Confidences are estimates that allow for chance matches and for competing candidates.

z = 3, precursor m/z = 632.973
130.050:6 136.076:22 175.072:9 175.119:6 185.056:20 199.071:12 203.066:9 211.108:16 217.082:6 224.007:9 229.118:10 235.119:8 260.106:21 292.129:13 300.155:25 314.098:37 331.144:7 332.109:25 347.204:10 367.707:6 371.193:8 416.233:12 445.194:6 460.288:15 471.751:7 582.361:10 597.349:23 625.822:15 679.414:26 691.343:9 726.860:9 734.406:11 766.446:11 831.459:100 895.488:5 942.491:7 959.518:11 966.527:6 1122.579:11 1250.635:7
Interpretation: DSEIAMGAYQPHHLATR
Confidence: 0.99
Modifications: none; Theoretical neutral mass: 1895.8948 Da; Share of listed intensity explained: 78%; Bonds covered: 13 of 16; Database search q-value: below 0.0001; Protein match: Phospholipase D (KK1_003054, A0A151SPP5); Measured neutral mass: 1895.897 Da; Stretches of unproven order: D1-S2, G7-A8, A15-T16
Matched peaks: 136.076 (Y immonium) | 175.072 (a2) | 175.119 (y1) | 185.056 (b2-H2O) | 199.071 (int. SE-H2O) | 203.066 (b2) | 217.082 (int. SE) | 235.119 (int. PH) | 260.106 (int. AMG) | 292.129 (int. YQ) | 314.098 (b3-H2O) | 331.144 (int. AMGA) | 332.109 (b3) | 347.204 (y3) | 367.707 (y6++) | 416.233 (y7++) | 445.194 (b4) | 460.288 (y4) | 471.751 (y8-NH3++) | 597.349 (y5) | 625.822 (y11++) | 691.343 (y12++) | 726.860 (y13++) | 734.406 (y6) | 831.459 (y7) | 942.491 (y8-NH3) | 959.518 (y8) | 1122.579 (y9) | 1250.635 (y11)

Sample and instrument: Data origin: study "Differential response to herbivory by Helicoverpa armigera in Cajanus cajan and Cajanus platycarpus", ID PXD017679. The sample was taken from Cajanus cajan. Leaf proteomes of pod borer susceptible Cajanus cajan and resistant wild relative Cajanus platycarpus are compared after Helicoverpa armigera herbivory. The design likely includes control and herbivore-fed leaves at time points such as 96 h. Proteins were digested with trypsin. Instrument = Q Exactive HF.